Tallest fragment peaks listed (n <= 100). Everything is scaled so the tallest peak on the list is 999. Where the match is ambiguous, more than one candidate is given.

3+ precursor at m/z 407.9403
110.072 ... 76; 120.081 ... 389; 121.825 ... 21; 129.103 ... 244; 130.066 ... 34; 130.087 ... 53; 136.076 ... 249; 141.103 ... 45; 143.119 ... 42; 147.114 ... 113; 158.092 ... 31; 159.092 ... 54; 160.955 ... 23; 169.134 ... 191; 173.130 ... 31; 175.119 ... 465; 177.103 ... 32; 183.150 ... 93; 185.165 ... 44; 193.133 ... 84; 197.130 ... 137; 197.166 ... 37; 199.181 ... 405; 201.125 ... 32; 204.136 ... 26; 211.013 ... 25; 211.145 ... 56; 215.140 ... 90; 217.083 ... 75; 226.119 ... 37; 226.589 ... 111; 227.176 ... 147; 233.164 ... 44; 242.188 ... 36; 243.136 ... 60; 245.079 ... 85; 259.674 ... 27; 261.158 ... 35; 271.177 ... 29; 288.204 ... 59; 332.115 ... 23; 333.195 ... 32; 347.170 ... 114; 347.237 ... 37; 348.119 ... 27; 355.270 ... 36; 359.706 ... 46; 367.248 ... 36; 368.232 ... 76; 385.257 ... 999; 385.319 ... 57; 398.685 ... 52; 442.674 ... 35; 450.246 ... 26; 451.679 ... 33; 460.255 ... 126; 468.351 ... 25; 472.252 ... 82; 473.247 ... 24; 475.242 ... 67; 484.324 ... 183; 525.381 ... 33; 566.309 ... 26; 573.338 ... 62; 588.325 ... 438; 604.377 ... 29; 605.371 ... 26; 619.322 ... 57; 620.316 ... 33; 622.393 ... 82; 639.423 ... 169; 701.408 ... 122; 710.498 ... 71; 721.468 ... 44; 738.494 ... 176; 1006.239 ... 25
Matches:
#1 KLLLGNVVPLR 99%
Modifications: none
Chemical formula: C57H104N16O13
Calculated mass: 1220.7969 Da
Precursor mass error: +1.8 ppm
Explained intensity: 38%
Cleavages seen: 9 of 10
Precursor neutral mass: 1220.799 Da
Residues whose order the peaks leave open: K1-L2
Peak labels:
mz,ion
158.092,y1-NH3
169.134,b3-H2O(2+)
175.119,y1
193.133,y3(2+)
242.188,b2
271.177,y2-NH3
288.204,y2
355.270,b3
367.248,y3-H2O
368.232,y3-NH3
385.257,y3
468.351,b4
484.324,y4
525.381,b5
622.393,b6-NH3
639.423,b6
710.498,a7
721.468,b7-NH3
738.494,b7

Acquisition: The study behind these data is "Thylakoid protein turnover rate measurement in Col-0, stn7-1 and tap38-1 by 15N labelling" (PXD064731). Organism of origin: Arabidopsis thaliana. Sample details: strain: Col-0; genotype: wild type; treatment: 15N metabolic labelling. Peptides were generated by digestion with trypsin. For these measurements the instrument was Orbitrap Exploris 240 and fragmentation was done by HCD.